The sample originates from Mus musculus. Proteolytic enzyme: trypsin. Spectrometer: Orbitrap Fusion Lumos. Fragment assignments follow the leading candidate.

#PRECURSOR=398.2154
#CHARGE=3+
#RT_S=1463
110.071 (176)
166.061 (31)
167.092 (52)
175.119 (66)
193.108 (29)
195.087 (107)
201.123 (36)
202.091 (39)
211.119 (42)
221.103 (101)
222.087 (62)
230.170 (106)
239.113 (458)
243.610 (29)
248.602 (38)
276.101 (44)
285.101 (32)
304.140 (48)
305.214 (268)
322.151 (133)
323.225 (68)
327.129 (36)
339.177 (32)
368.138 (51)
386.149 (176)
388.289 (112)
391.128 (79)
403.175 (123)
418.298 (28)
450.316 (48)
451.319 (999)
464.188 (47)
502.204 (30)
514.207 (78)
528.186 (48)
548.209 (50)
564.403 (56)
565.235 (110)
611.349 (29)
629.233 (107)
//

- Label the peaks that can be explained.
  451.319	y1
564.403	y2
239.113	b2
386.149	b3
514.207	b4
629.233	b5
221.103	b2-H2O
322.151	b3-CH4SO
368.138	b3-H2O
248.602	b4-H2O^2
565.235	b5-CH4SO
211.119	a2
276.101	int(M(+15.99)Q)
285.101	int(HM(+15.99))
391.128	int(M(+15.99)QD)
528.186	int(HM(+15.99)QD)
110.071	imm. H
305.214	whole tag

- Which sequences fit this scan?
  THM(+15.99)QDLK(+304.21)
Estimated probability: 0.99

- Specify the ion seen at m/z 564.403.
  Ion y2 is the peak at m/z 564.403: the last 2 residues (LK), charge 1+.

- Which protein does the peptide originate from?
  Septin-4 (Septin4, P28661), residues 390 to 396; number of other genes with the same peptide: 1.

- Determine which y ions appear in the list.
  y1 and y2.

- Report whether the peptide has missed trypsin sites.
  Count: 0.